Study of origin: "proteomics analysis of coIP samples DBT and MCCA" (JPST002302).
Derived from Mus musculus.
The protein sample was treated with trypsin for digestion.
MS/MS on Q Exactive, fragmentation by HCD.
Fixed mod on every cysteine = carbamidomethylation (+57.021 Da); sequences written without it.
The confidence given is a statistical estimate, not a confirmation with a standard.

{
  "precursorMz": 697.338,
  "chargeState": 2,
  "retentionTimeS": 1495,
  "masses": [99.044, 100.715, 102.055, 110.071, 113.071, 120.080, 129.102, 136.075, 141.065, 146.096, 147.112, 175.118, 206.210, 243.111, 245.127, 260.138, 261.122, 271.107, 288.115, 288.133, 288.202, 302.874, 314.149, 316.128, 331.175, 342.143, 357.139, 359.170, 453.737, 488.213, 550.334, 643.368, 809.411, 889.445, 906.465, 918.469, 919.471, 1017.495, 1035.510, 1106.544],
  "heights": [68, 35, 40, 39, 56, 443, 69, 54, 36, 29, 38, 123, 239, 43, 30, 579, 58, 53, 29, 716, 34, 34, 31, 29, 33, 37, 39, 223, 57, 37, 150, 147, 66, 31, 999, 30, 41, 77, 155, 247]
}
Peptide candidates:
1) (+26.02)-NFAEPGSDVYLR [80%]
2) another sequence or form [20%]
Measured neutral mass: 1392.661 Da
Assignments:
m/z 906.465: y8
m/z 288.133: b2
m/z 260.138: a2
m/z 120.080: immonium F
m/z 1106.544: y10
m/z 359.170: b3
m/z 1035.510: y9
m/z 550.334: y4
m/z 175.118: y1
m/z 1017.495: y9-H2O
m/z 809.411: y7
m/z 453.737: y8++
m/z 113.071: a1
m/z 136.075: immonium Y
m/z 271.107: b2-NH3
m/z 102.055: immonium E
m/z 357.139: internal PGSD
m/z 342.143: b3-NH3
m/z 488.213: b4
m/z 141.065: b1
m/z 288.202: y2
m/z 331.175: a3
m/z 889.445: y8-NH3